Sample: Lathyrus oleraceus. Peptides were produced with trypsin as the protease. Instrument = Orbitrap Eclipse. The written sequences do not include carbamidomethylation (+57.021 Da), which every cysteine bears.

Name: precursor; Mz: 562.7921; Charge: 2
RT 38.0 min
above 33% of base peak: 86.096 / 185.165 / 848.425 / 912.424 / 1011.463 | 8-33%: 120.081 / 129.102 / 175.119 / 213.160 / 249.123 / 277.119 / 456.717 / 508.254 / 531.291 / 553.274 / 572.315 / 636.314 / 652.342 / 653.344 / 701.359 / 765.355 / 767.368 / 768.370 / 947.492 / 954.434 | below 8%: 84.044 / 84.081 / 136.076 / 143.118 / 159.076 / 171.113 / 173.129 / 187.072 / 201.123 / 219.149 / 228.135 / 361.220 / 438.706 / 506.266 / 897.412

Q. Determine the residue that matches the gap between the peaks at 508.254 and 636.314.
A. Observed 128.060, residue mass 128.059, matched to glutamine (Q).

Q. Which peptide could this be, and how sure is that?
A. IVFEQM(ox)SVR [99%]

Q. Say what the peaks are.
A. 912.42 y7 | 848.43 y7-CH4SO | 185.17 a2 | 86.10 imm L/I | 636.31 y5 | 213.16 b2 | 765.36 y6 | 120.08 imm F | 175.12 y1 | 701.36 y6-CH4SO | 572.32 y5-CH4SO | 456.72 y7 2+ | 947.49 y8-CH4SO | 249.12 int(FE-CO) | 277.12 int(FE) | 508.25 y4 | 84.04 imm E-H2O | 361.22 y3
Apparently also in the isolation window: LGGEDVGSSFR, 2+, precursor 562.27. Ions: 171.11 b2 | 228.14 b3 | 553.27 y5 | 652.34 y6 | 767.37 y7